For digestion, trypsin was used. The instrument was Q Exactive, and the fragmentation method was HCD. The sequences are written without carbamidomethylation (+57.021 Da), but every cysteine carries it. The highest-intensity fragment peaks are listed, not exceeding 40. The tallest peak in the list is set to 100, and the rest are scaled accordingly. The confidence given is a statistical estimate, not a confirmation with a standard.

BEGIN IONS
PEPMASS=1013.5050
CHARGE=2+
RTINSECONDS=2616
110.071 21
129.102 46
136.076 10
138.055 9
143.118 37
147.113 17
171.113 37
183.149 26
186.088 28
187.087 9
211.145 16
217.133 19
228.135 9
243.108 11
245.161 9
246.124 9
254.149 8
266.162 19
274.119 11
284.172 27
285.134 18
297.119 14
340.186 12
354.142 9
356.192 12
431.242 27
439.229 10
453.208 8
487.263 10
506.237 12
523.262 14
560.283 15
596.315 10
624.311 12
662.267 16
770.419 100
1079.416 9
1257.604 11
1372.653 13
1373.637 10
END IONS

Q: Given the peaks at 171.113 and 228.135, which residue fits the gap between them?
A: That is a gap of 57.022, so it matches glycine (G) (residue mass 57.021).

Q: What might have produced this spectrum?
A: GLGQGGALDMENIPLEFHK
Confidence: 99%

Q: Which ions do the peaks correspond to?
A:
| m/z | ion |
|---|---|
| 110.07 | immonium H |
| 129.10 | y1-H2O |
| 143.12 | a2 |
| 147.11 | y1 |
| 171.11 | b2 |
| 183.15 | IP-CO internal |
| 186.09 | GQ internal |
| 211.15 | IP internal |
| 228.14 | b3 |
| 243.11 | GQG internal |
| 266.16 | y2-H2O |
| 284.17 | y2 |
| 285.13 | FH internal |
| 340.19 | PLE internal |
| 356.19 | b4 |
| 431.24 | y3 |
| 453.21 | b6-NH3 |
| 523.26 | b7-H2O |
| 560.28 | y4 |
| 624.31 | PLEFH internal |
| 770.42 | y6 |
| 1372.65 | y11 |

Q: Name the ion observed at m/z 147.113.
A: mz=147.113; ion=y1; description=the last residue (K), charge 1+

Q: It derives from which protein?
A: Heparin cofactor 2 (LOC106603687, A0A1S3RLE8), residues 45 to 63.

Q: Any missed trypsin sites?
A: Count: 0.